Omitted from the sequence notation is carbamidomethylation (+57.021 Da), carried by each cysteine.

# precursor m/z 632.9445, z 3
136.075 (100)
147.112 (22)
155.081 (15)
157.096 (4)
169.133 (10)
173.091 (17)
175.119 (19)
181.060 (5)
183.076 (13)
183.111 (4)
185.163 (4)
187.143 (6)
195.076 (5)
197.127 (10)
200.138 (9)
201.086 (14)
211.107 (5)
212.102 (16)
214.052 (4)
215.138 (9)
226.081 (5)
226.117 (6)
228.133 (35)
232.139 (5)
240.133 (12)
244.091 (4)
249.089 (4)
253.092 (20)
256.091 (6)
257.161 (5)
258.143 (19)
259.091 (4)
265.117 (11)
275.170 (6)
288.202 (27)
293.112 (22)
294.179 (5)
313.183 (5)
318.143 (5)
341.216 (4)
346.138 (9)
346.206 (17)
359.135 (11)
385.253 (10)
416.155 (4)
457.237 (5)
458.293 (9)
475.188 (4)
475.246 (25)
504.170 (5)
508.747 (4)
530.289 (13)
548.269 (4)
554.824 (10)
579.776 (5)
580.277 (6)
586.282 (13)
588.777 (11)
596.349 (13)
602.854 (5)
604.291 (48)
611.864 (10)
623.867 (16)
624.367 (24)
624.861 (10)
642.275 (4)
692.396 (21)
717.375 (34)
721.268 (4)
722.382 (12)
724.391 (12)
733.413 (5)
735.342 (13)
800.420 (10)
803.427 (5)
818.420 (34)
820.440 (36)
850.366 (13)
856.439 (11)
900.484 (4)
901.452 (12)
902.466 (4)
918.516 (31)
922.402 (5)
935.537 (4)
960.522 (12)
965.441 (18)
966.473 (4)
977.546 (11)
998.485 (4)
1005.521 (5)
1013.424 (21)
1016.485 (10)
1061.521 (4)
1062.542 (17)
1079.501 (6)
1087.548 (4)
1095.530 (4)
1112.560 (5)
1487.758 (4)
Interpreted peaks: 147.112 y1; 275.170 y2; 346.206 y3; 475.246 y4; 604.291 y5; 717.375 y6; 818.420 y7; 1079.501 y9; 588.777 y10²⁺; 201.086 b2; 721.268 b6; 257.161 y2-H2O; 258.143 y2-NH3; 457.237 y4-H2O; 586.282 y5-H2O; 800.420 y7-H2O; 901.452 y8-CH4SO; 579.776 y10-H2O²⁺; 183.076 b2-H2O; 346.138 b3-H2O; 173.091 a2; 359.135 int. PNM[+15.9949]; 136.075 Imm-Y; 580.277 y10-H2O²⁺ isotope
Peptide candidates:
* EAYENNPNM[+15.9949]TLEEAQK (99%)
Modifications: oxidation on M9
Monoisotopic mass: 1895.8207 Da
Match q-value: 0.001
Species: Mytilus edulis
Observed mass: 1895.812 Da
Residues whose order the peaks leave open: E1-A2, Y3-N6, N8-M9

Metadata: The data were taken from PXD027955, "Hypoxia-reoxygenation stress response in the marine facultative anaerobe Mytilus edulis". The sample was obtained from Mytilus edulis. The sample: material: digestive gland mitochondria; extract: phosphoprotein enrichment; treatment: hypoxia-reoxygenation (10 min anoxia, 15 min reoxygenation). Protein digestion was performed with trypsin. The instrument was Q Exactive.